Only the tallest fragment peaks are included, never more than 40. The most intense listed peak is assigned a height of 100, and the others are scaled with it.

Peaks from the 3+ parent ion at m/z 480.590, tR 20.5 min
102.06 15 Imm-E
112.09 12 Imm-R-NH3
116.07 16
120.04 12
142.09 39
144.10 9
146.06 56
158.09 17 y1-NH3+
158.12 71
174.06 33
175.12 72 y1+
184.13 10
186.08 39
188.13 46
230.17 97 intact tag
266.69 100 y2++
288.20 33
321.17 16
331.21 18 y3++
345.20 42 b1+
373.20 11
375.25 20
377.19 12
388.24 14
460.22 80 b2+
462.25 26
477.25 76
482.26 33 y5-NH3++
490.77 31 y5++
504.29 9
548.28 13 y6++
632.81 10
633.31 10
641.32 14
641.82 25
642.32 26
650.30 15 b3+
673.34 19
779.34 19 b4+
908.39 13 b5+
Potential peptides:
1) [+229.1629]-DDW[+3.9949]EEK[+229.1629]R (90%)
Modifications: a TMT 6/10/11-plex tag on the N-terminus, oxidation to kynurenine on W3 and a TMT 6/10/11-plex tag on K6 | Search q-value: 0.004 | Neutral mass: 1438.748 Da

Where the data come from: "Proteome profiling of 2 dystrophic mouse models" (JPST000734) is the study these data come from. The sample was obtained from Mus musculus. Conditions of this sample: strain: C57BL/6 background; material: tibialis anterior muscle; health: mixed: healthy and Duchenne muscular dystrophy models; time: 80 weeks of age; multiplexed genotypes: wild type, mdx, mdx52 (3 mice each); fraction: IEF fraction 34. Proteins were digested with trypsin. Which instrument and fragmentation? Q Exactive and HCD.